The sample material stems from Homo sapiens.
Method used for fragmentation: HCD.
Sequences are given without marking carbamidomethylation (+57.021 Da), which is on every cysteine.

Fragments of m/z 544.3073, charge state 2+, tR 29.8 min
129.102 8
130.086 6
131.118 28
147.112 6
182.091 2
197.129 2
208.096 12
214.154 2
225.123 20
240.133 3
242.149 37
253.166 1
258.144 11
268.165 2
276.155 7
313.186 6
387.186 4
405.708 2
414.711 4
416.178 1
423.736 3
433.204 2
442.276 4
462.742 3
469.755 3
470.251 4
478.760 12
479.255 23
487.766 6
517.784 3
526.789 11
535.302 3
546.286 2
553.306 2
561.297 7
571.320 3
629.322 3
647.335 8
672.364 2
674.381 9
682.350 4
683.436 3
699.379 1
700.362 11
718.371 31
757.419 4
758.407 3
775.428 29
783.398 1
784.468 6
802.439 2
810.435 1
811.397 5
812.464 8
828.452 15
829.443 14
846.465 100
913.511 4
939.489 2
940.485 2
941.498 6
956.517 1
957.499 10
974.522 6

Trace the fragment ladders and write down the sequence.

The precursor, m/z 544.3073 with charge state 2+, has neutral mass 1086.600 Da.

Series: y; read from: C-terminus; start: water plus a proton (19.018):
y1 147.112: +128.094 = K
y2 276.155: +129.043 = E
y4 561.297: +285.142 = a gap (could be E + R, or V + W, in either order)
y5 674.381: +113.084 = L/I
y6 775.428: +101.047 = T
y7 846.465: +71.037 = A
y8 974.522: +128.057 = Q
From the last y ion to the whole peptide (MH+): 113.09 = L/I

For the b series, read from the N-terminus and start from a proton (1.007):
b2 242.149: +241.142 = a gap (could be L/I + Q, in either order)
b3 313.186: +71.037 = A
b 812.464: +499.278 = unidentified residues
b 941.498: +129.034 = E
What remains between the final b ion and the whole peptide (MH+, less water)? 128.10 = K

Sequence with mass gaps: LQATL(285.142 Da)EK. L = Leu or Ile.

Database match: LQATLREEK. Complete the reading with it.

The gap of 285.142 is RE, calculated 285.144.
Peptide mass: 1086.603 Da (calculated).

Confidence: 99%
Identified fragments:
129.102,y1-H2O
130.086,y1-NH3
147.112,y1
214.154,a2
225.123,b2-NH3
242.149,b2
258.144,y2-H2O
276.155,y2
313.186,b3
387.186,y3-H2O
423.736,y7^2+
442.276,internal ATLR
462.742,b8-NH3^2+
478.760,y8-H2O^2+
479.255,y8-NH3^2+
487.766,y8^2+
535.302,prec-H2O^2+
561.297,y4
674.381,y5
757.419,y6-H2O
758.407,y6-NH3
775.428,y6
784.468,a7
812.464,b7
828.452,y7-H2O
829.443,y7-NH3
846.465,y7
913.511,a8
941.498,b8
956.517,y8-H2O
957.499,y8-NH3
974.522,y8